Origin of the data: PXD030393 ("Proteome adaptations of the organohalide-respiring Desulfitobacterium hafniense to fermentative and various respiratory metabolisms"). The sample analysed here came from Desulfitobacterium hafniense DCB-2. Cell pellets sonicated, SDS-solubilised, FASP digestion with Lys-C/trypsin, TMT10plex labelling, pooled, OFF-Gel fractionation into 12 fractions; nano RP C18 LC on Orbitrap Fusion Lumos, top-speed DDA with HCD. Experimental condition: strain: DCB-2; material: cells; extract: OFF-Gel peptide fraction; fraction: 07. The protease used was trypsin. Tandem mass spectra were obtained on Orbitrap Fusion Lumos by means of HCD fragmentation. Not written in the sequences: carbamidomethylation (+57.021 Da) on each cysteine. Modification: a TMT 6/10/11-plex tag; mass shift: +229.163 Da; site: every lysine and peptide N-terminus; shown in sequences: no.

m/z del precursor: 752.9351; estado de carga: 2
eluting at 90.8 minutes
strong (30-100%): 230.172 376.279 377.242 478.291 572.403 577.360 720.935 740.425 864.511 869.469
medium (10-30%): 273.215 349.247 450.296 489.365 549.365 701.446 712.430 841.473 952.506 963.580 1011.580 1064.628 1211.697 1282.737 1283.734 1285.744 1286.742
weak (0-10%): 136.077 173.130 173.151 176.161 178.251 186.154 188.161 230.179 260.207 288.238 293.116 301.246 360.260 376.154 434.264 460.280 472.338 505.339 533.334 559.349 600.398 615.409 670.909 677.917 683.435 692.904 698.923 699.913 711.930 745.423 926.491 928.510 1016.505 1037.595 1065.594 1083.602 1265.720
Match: FTVYEM[Oxidation]IK
Certainty: 99%
Molecular formula: C65[13C]8H115N11[15N]2O18S; Monoisotopic mass: 1503.8413 Da; Explained intensity: 73%; Bonds covered: 7 of 7; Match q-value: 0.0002; Taxon: Desulfitobacterium hafniense; Measured neutral mass: 1503.856 Da
Fragment assignments:
| m/z | ion |
|---|---|
| 136.077 | immonium Y |
| 230.172 | intact tag |
| 349.247 | a1 |
| 376.279 | y1 |
| 377.242 | b1 |
| 450.296 | a2 |
| 460.280 | b2-H2O |
| 472.338 | y2-NH3 |
| 478.291 | b2 |
| 489.365 | y2 |
| 549.365 | a3 |
| 559.349 | b3-H2O |
| 572.403 | y3-CH4SO |
| 577.360 | b3 |
| 701.446 | y4-CH4SO |
| 712.430 | a4 |
| 720.935 | p-CH4SO 2+ |
| 740.425 | b4 |
| 841.473 | a5 |
| 864.511 | y5-CH4SO |
| 869.469 | b5 |
| 928.510 | y5 |
| 952.506 | b6-CH4SO |
| 963.580 | y6-CH4SO |
| 1016.505 | b6 |
| 1064.628 | y7-CH4SO |
| 1065.594 | b7-CH4SO |